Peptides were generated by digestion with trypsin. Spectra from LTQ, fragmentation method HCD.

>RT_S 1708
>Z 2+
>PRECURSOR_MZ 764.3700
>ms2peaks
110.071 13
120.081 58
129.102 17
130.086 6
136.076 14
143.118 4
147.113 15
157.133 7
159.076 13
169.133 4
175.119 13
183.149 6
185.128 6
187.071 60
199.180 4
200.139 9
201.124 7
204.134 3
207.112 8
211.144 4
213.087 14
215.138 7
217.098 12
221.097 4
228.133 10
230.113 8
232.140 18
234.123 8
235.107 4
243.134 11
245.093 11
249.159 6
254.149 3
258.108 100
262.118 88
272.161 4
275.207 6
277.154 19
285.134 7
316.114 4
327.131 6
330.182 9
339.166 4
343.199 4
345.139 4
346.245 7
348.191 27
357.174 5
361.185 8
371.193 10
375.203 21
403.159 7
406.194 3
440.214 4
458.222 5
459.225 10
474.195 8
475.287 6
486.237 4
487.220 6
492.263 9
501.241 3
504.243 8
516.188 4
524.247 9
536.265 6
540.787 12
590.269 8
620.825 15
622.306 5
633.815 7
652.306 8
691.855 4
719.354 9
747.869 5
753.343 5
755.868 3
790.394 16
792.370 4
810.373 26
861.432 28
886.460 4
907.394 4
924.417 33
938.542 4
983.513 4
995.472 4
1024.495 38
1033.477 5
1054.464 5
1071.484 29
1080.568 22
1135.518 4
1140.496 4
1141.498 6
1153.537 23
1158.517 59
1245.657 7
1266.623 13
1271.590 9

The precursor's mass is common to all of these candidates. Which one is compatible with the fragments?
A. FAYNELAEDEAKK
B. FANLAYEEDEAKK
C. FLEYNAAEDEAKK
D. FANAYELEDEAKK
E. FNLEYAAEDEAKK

FNLEYAAEDEAKK (E). Matched b and y ions by option: 6 for A, 5 for B, 7 for C, 5 for D and 14 for E.

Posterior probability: 99%
Labelled peaks: 120.081: imm. F; 129.102: y(1)-H2O; 130.086: y(1)-NH3; 136.076: imm. Y; 147.113: y(1); 234.123: a(2); 245.093: b(2)-NH3; 262.118: b(2); 275.207: y(2); 316.114: int AED; 339.166: int NLE-H2O; 346.245: y(3); 357.174: int NLE; 375.203: b(3); 406.194: int LEY; 475.287: y(4); 486.237: b(4)-H2O; 487.220: b(4)-NH3; 504.243: b(4); 633.815: y(11) 2+; 719.354: y(6); 790.394: y(7); 861.432: y(8); 1024.495: y(9); 1135.518: y(10)-H2O; 1153.537: y(10); 1266.623: y(11)